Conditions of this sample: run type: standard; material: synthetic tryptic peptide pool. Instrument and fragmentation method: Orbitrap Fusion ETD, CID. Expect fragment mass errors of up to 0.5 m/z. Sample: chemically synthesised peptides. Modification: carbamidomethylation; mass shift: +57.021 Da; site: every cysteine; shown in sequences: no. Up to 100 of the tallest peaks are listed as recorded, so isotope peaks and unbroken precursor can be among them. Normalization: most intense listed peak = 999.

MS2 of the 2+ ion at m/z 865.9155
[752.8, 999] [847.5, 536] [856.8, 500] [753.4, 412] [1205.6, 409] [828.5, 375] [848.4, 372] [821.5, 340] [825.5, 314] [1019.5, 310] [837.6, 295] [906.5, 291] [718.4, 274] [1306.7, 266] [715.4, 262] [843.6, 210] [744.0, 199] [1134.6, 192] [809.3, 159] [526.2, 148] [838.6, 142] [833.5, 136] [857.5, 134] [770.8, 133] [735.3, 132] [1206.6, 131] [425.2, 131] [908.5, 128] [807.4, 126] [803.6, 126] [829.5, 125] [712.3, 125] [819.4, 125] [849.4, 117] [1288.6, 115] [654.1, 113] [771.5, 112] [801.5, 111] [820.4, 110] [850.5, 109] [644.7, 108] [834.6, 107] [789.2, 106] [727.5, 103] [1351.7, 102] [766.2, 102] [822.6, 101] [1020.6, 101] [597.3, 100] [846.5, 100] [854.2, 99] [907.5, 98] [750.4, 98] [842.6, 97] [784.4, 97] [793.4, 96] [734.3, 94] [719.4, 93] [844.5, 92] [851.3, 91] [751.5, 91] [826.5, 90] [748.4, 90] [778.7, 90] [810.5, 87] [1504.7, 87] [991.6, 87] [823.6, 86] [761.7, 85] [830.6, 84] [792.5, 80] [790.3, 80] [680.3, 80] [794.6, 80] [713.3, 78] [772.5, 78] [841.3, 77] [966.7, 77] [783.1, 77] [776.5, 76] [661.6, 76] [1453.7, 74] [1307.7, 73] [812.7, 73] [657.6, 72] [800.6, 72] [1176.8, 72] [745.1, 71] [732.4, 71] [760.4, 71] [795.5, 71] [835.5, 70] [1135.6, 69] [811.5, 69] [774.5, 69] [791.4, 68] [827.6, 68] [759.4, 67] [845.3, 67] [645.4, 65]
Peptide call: LLPCHWVLDATFSDG (very high)
Modifications: only the fixed ones
Calculated mass: 1729.8134 Da
Mass error: +1.8 ppm
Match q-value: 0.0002
Measured neutral mass: 1729.816 Da
Residues whose order the peaks leave open: P3-W6, S13-D14
Peak annotations: y4 (425.2) | y5 (526.2) | y6 (597.3) | y7 (712.3) | y13^2+ (752.8) | b6 (807.4) | y8 (825.5) | y8 isotope (826.5) | b14^2+ (828.5) | precursor-H2O^2+ (856.8) | b7 (906.5) | b7 isotope (907.5) | a8 (991.6) | b8 (1019.5) | b8 isotope (1020.6) | b9 (1134.6) | b9 isotope (1135.6) | b10 (1205.6) | b10 isotope (1206.6) | b11-H2O (1288.6) | b11 (1306.7) | b11 isotope (1307.7) | b12 (1453.7) | y13 (1504.7)